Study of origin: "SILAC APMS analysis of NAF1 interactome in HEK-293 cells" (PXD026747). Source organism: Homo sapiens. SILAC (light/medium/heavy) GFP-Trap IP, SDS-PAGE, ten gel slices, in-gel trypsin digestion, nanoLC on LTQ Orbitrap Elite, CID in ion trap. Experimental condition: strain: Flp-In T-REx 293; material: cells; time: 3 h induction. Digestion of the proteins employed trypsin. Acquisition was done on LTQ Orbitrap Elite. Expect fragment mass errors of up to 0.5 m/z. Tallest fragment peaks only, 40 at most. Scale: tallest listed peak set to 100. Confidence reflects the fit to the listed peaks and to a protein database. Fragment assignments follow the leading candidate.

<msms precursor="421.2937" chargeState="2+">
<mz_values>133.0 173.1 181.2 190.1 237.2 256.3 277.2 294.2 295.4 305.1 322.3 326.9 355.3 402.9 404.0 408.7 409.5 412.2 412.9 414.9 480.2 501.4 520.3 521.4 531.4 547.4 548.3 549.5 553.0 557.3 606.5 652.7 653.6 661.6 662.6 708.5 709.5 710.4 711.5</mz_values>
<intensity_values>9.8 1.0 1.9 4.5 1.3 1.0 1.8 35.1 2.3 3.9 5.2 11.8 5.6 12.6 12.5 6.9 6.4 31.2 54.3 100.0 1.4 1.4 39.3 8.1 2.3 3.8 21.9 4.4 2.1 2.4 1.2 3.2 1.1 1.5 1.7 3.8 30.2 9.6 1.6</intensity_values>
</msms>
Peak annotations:
173.1 → b2-NH3
190.1 → b2
294.2 → y2
305.1 → b3-NH3
322.3 → b3
326.9 → y5 2+
355.3 → y6 2+
412.2 → precursor-H2O 2+
520.3 → y4
521.4 → y4 isotope
531.4 → b5-NH3
548.3 → b5
549.5 → b5 isotope
709.5 → y6
710.4 → y6 isotope
Shortlist:
#1 K[Label:2H(4)]GK[Label:2H(4)]PELR[Label:13C(6)] - 99%
Mods: a SILAC label on K1, a SILAC label on K3 and a heavy SILAC label on R7; Precursor error: +0.0 ppm; Backbone bonds with an ion: 4 of 6; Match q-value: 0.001; From protein: Large ribosomal subunit protein uL14 (RPL23, P62829); Protein positions: 67-73